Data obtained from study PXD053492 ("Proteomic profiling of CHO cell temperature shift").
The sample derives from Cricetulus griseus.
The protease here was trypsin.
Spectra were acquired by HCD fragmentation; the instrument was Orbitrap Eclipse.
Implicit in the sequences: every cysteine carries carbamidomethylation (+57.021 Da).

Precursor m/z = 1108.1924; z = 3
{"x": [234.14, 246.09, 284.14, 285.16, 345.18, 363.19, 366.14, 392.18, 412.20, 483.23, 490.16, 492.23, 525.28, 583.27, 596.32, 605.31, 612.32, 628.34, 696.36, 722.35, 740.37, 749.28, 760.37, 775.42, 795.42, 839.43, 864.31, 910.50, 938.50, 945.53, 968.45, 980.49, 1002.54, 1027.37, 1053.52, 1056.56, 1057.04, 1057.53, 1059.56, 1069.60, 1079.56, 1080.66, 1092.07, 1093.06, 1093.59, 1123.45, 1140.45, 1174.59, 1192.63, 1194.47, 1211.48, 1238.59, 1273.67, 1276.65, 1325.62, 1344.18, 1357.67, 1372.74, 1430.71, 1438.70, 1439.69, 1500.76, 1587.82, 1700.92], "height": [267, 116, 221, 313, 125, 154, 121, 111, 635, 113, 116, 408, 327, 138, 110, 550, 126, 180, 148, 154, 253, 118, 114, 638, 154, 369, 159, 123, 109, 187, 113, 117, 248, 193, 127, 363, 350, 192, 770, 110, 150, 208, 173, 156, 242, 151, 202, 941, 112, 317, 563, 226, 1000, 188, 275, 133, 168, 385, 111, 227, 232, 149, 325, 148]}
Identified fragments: y2 +SK 234.14; y3 +E 363.19; y4 +E 492.23; y5 +I 605.31; y7 +GI 775.42; y9 +GI 945.53; y10 +G 1002.54; y11 +G 1059.56; y12 +D 1174.59; y13 +V 1273.67; y14 +V 1372.74; y15 +Q 1500.76; y16 +S 1587.82; y17 +L 1700.92; y20²⁺ +PWQ 1056.56; y21²⁺ +A 1092.07; b2 +MN 246.09; b4 +ED 490.16; b7 +TGT 749.28; b8 +D 864.31; b9 +Y 1027.37; b10 +L 1140.45; b11 +A 1211.48; y3-H2O 345.18; y13-H2O²⁺ 628.34; y26-H2O²⁺ 1357.67; b10-NH3 1123.45; b11-NH3 1194.47; int PW 284.14; int GGGI 285.16; int DYL 392.18; int PWQ 412.20; int APWQ 483.23; int PWQL 525.28; int PWQLS 612.32; int PWQLSQ 740.37
Putative peptide: MNEDTGTDYLAPWQLSQVVDGGGIGIIEESK
Match confidence: 99%
Precursor mass error: -4.7 ppm
Explained intensity: 70%
Backbone bonds with an ion: 21 of 30
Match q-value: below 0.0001
Protein: Prostaglandin reductase 2 (Ptgr2, A0A9J7G261)
Location: 89-119
Neutral mass: 3321.555 Da
Residues whose order the peaks leave open: M1-N2, E3-D4, T5-T7, P12-Q14, G23-I24, G25-I26, S30-K31